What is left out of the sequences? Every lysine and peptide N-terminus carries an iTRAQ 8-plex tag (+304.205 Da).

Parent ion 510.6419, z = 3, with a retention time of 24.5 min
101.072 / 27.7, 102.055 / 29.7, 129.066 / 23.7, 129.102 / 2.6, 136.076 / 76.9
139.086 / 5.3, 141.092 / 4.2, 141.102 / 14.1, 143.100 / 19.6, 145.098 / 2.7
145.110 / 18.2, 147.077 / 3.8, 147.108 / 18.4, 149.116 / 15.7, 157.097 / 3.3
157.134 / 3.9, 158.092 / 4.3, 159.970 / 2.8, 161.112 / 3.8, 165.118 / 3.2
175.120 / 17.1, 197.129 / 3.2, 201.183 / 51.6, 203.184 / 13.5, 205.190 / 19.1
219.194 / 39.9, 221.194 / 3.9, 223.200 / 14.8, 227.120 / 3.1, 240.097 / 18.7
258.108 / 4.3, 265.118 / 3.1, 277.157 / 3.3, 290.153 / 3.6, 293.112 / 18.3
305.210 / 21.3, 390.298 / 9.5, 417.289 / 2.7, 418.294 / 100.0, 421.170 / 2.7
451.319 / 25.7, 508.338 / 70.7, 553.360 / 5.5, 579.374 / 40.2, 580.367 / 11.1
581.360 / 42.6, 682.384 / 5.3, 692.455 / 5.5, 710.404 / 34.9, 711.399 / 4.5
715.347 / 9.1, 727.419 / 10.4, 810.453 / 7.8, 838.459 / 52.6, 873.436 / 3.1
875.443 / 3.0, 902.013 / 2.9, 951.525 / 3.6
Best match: LYEQLAGK (very high)
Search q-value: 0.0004; Protein: Phosphatidylethanolamine binding protein 1 (A0A3Q1GL66); Protein's organism: Acanthochromis polyacanthus; Neutral mass: 1528.904 Da; Stretches of unproven order: none
Ion assignments:
101.072: imm. Q
102.055: imm. E
129.066: internal AG
136.076: imm. Y
240.097: internal EQ-H2O
258.108: internal EQ
265.118: internal YE-CO
293.112: internal YE
305.210: whole tag
390.298: a1
418.294: b1
421.170: internal YEQ
451.319: y1
508.338: y2
553.360: a2
579.374: y3
581.360: b2
692.455: y4
710.404: b3
838.459: b4

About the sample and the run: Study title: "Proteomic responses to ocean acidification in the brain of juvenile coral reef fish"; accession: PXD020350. Taxonomy: Acanthochromis polyacanthus. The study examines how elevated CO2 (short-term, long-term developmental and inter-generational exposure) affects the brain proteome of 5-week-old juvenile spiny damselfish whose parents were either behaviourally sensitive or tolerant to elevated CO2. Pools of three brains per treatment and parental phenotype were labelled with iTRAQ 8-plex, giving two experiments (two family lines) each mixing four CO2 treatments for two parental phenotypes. Sample conditions: material: whole brain; time: juvenile, 5 weeks old; extract: protein, tryptic peptides, SCX fractionated; mixed channels: control and elevated CO2 (short-term, long-term, inter-generational) for sensitive and tolerant parental phenotypes. The proteins had been digested by trypsin. What were the spectra measured on? Q Exactive HF.